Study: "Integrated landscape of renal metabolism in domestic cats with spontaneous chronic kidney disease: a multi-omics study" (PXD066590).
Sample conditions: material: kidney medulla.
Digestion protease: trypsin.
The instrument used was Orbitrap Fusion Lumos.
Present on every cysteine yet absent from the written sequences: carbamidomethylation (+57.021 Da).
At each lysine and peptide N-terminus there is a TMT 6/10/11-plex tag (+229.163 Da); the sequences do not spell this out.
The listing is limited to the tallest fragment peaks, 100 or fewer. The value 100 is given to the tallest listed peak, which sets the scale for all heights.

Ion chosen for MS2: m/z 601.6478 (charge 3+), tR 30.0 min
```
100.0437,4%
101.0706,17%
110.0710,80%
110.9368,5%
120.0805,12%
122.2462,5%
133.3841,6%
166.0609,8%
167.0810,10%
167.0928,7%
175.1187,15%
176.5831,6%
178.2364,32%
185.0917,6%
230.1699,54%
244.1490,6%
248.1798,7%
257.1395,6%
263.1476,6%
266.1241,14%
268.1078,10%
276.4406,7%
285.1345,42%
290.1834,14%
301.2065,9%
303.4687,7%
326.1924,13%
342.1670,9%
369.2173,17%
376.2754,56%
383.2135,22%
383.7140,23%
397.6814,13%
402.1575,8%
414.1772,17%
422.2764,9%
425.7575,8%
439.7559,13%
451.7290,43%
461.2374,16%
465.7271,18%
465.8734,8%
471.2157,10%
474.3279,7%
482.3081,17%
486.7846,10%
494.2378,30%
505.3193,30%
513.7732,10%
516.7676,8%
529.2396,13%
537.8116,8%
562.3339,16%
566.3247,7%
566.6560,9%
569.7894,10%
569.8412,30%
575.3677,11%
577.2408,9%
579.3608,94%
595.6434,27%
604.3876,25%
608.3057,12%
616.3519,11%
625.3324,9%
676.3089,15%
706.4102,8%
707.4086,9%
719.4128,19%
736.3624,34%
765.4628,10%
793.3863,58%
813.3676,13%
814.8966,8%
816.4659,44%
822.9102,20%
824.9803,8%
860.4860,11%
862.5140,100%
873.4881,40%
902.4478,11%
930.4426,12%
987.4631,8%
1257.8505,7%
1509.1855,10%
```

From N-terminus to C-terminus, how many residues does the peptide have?
Residue count: 12.

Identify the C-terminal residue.
Lysine [K].

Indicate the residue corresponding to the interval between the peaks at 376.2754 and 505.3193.
A difference of 129.0439 is observed; it matches glutamate (E), residue mass 129.0426.

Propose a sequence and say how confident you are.
ACFQGHGPDVEK [0.99]

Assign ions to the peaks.
101.0706 -> imm(Q), 110.0710 -> imm(H), 120.0805 -> imm(F), 230.1699 -> tag ion, 301.2065 -> b1, 376.2754 -> y1, 461.2374 -> b2, 465.7271 -> b6^2, 494.2378 -> b7^2, 505.3193 -> y2, 595.6434 -> prec-H2O^3, 604.3876 -> y3, 608.3057 -> b3, 719.4128 -> y4, 736.3624 -> b4, 793.3863 -> b5, 816.4659 -> y5, 873.4881 -> y6, 902.4478 -> a6, 930.4426 -> b6, 987.4631 -> b7

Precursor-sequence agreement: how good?
With a calculated m/z of 601.6468, the error comes to +1.6 ppm.

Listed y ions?
y1, y2, y3, y4, y5 and y6.

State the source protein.
Rho GTPase activating protein 17 (ARHGAP17, A0ABI7YBR3), residues 52 to 63.